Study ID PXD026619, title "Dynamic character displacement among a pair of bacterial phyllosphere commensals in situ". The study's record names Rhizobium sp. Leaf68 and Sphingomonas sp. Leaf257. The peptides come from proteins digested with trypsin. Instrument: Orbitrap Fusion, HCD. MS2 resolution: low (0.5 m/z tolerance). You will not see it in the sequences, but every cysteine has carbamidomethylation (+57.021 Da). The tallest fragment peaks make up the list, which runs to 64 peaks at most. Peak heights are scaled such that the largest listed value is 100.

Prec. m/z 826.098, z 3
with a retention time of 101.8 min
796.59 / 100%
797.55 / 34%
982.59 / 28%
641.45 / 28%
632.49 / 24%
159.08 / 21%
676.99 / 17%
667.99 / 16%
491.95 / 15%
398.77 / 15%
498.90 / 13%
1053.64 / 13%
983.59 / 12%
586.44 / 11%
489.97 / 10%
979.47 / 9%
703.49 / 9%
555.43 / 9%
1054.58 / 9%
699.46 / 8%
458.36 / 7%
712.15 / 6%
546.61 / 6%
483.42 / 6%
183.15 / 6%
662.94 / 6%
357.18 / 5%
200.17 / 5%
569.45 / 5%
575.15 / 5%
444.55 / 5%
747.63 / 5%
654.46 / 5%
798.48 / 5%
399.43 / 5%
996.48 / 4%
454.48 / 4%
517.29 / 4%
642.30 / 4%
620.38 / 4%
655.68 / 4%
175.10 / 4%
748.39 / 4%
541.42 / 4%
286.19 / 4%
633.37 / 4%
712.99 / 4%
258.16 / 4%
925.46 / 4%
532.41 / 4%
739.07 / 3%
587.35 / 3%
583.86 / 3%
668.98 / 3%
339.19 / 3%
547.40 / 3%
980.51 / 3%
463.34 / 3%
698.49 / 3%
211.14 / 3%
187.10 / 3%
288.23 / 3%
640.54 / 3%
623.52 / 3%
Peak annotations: 175.10 is y1, 288.23 is y2, 458.36 is y4, 586.44 is y5, 699.46 is y6, 796.59 is y7, 398.77 is y7++, 982.59 is y8, 491.95 is y8++, 1053.64 is y9, 357.18 is b3, 925.46 is b8, 463.34 is b8++, 996.48 is b9, 498.90 is b9++, 555.43 is b10++, 583.86 is b11++, 641.45 is b12++, 676.99 is b13++, 211.14 is b2-NH3, 339.19 is b3-H2O, 979.47 is b9-NH3, 632.49 is b12-H2O++, 667.99 is b13-H2O++, 703.49 is b14-H2O++, 200.17 is a2, 159.08 is imm W, 587.35 is y5 13C, 797.55 is y7 13C, 980.51 is b9-NH3 13C, 983.59 is y8 13C, 1054.58 is y9 13C
Best hit: QVEGHTICALGDAAAWPIQGLIR, 99%
Calculated mass: 2475.2693 Da | Matched intensity: 75% | Cleavages seen: 15 of 22